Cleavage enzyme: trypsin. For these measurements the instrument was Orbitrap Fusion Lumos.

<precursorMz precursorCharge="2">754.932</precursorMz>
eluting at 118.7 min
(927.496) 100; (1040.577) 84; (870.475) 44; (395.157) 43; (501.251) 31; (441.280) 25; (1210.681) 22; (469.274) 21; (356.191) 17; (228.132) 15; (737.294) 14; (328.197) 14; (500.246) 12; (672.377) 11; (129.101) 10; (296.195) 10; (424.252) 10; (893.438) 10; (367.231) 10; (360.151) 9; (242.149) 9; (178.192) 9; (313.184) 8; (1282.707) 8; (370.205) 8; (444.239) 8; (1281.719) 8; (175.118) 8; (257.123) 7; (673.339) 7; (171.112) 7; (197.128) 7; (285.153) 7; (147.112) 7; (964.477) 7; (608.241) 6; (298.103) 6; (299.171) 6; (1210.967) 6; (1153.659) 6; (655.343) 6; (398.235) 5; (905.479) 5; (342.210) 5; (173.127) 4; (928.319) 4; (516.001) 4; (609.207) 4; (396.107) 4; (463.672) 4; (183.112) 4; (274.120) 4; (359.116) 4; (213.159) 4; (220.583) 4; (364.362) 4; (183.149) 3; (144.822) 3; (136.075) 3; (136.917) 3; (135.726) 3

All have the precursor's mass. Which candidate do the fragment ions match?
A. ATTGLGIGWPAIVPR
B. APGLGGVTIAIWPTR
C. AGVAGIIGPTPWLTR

Candidate C. The number of matched b and y ions is 2 for A, 2 for B and 12 for C.

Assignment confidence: 99%
Annotated peaks: y8 at 927.50, y9 at 1040.58, y7 at 870.48, a6 at 441.28, y11 at 1210.68, b6 at 469.27, b5 at 356.19, b3 at 228.13, a5 at 328.20, y5 at 672.38, internal AGI at 242.15, y12 at 1281.72, y1 at 175.12, internal VA at 171.11, internal GVAG at 285.15, b4 at 299.17, y10 at 1153.66, y5-17 at 655.34